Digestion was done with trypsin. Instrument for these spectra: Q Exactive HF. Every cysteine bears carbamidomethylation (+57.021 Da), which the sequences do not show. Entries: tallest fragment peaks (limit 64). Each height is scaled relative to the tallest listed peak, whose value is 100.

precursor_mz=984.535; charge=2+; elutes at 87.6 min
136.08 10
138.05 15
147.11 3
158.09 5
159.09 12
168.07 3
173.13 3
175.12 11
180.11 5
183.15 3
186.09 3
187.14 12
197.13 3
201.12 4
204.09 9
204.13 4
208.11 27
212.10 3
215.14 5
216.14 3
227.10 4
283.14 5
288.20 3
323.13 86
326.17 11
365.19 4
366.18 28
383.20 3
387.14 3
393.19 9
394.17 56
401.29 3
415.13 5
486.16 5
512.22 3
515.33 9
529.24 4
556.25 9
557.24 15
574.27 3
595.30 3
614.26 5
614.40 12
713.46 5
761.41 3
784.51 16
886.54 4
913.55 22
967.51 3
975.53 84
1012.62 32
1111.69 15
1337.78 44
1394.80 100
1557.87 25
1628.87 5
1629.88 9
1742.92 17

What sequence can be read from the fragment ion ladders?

Precursor m/z = 984.535, charge = 2+, neutral mass = 1967.055 Da.

y series, C-terminal end first, starting from the mass of water plus a proton (19.018):
y1 175.12: +156.10 = R
y2 288.20: +113.08 = L/I
y3 401.29: +113.09 = L/I
y4 515.33: +114.04 = N
y5 614.40: +99.07 = V
y6 713.46: +99.06 = V
y7 784.51: +71.05 = A
y8 913.55: +129.04 = E
y9 1012.62: +99.07 = V
y10 1111.69: +99.07 = V
y12 1337.78: +226.09 = possibly E + P (order not shown)
y13 1394.80: +57.02 = G
y14 1557.87: +163.07 = Y
The whole peptide (MH+) lies 410.19 above the last y ion, matching an unread stretch

The steps fix [410.19 Da]YG[226.09 Da]VVEAVVNLLR, where a mass stands for residues that they leave open. L = Leu or Ile.

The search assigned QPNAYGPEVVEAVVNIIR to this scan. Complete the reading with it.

- QPNA: calculated 410.191, observed 410.19
- PE: calculated 226.095, observed 226.09
Whole peptide: calculated 1967.048 Da, measured 1967.055.

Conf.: 0.99
Fragment annotation: 175.12 is y1, 288.20 is y2, 401.29 is y3, 515.33 is y4, 614.40 is y5, 713.46 is y6, 784.51 is y7, 913.55 is y8, 1012.62 is y9, 1111.69 is y10, 1337.78 is y12, 1394.80 is y13, 1557.87 is y14, 574.27 is b5, 158.09 is y1-NH3, 208.11 is b2-H2O, 323.13 is b3-NH3, 393.19 is b4-H2O, 394.17 is b4-NH3, 556.25 is b5-H2O, 557.24 is b5-NH3, 614.26 is b6-NH3, 975.53 is p-H2O++, 186.09 is internal NA, 212.10 is internal PN, 227.10 is internal PE, 283.14 is internal PNA, 326.17 is internal PEV, 383.20 is internal GPEV, 136.08 is Y immonium